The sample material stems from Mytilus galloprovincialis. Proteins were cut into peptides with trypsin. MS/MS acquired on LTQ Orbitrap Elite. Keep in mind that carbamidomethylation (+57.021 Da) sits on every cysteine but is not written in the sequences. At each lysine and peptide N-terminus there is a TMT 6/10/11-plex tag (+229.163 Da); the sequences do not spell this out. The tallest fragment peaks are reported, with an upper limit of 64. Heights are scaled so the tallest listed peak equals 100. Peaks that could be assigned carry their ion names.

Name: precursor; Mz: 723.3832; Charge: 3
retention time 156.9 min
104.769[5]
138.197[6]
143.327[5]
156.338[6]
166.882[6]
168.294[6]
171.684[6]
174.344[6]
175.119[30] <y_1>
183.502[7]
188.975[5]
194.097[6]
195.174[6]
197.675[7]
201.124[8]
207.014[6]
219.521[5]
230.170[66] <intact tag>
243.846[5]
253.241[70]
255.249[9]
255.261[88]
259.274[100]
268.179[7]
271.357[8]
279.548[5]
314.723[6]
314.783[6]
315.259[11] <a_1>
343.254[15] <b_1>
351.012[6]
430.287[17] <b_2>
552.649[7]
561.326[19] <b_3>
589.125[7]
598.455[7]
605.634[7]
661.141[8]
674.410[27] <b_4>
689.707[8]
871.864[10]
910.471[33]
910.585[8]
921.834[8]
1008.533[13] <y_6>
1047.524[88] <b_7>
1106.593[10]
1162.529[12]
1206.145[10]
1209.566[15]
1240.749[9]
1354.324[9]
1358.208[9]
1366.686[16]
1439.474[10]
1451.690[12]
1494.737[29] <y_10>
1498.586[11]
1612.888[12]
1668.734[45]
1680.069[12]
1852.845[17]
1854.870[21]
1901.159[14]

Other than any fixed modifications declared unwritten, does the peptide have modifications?
None to report.

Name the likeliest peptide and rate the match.
ISMLEEDIMKSEER (99%)

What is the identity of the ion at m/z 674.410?
m/z 674.410 is b_4: the first 4 residues (ISML), charge 1+.

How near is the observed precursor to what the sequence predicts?
Computed m/z 723.3830, giving +0.3 ppm error.

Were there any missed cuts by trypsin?
1, C-terminal to K10.

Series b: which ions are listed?
b1, b2, b3, b4 and b7.